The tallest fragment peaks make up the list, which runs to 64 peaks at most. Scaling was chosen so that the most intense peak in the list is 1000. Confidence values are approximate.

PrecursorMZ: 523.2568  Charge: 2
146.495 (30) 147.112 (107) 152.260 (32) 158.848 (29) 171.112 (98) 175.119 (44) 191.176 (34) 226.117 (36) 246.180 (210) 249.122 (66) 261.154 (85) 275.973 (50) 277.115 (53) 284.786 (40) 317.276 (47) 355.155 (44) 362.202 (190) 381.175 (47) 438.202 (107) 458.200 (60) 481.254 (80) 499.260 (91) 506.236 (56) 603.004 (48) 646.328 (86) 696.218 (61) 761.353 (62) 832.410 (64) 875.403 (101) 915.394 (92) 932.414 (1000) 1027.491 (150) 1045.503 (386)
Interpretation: LGNDFHTNK (99%)
Mods: none; Formula: C45H68N14O15; Mass error: +0.2 ppm; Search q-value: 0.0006; Protein: Small ribosomal subunit protein eS17 (RPS17, P08708); Species: Homo sapiens; Measured neutral mass: 1044.499 Da
Interpreted peaks:
y1	147.112
y2	261.154
y3	362.202
y4	499.260
y5	646.328
y6	761.353
y6^2	381.175
y7	875.403
y7^2	438.202
y8	932.414
b2	171.112
y4-H2O	481.254
y8-NH3	915.394
y8-NH3^2	458.200
p	1045.503

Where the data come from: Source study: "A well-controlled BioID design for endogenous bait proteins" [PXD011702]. The sample originates from Homo sapiens. Sample details: strain: HCT116; material: cells; treatment: doxorubicin and biotin; dose: doxorubicin 1 µM; biotin 50 µM; time: 24 h; medium: McCoy's 5A with dialyzed FBS; extract: streptavidin enrichment of biotinylated proteins. The digestion used trypsin. For these measurements the instrument was Q Exactive. Fragment m/z values are singly charged equivalents where a charge could be assigned, and as recorded otherwise.